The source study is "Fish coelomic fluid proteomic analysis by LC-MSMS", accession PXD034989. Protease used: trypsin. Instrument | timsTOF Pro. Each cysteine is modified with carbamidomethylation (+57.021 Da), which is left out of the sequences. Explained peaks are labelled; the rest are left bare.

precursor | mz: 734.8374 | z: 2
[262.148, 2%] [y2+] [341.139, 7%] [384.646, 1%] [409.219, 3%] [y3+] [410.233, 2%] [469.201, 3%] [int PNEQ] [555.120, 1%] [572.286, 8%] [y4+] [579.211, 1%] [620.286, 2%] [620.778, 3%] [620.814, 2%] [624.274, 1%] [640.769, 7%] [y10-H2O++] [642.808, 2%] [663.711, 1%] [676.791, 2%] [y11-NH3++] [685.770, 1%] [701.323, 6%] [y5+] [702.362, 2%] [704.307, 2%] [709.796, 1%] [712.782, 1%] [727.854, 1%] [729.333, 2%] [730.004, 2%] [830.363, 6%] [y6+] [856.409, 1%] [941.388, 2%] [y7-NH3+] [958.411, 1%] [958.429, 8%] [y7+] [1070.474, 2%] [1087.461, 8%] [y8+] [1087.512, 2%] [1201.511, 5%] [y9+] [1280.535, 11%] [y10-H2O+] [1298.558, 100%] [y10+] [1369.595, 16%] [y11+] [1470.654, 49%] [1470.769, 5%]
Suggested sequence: VAPNEQEEYFSR
Certainty: 99%
Modified residues: none
Elemental formula: C64H93N17O23
Intensity explained: 66%
Bonds covered: 10 of 11
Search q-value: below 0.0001
Order not shown by the fragments: S11-R12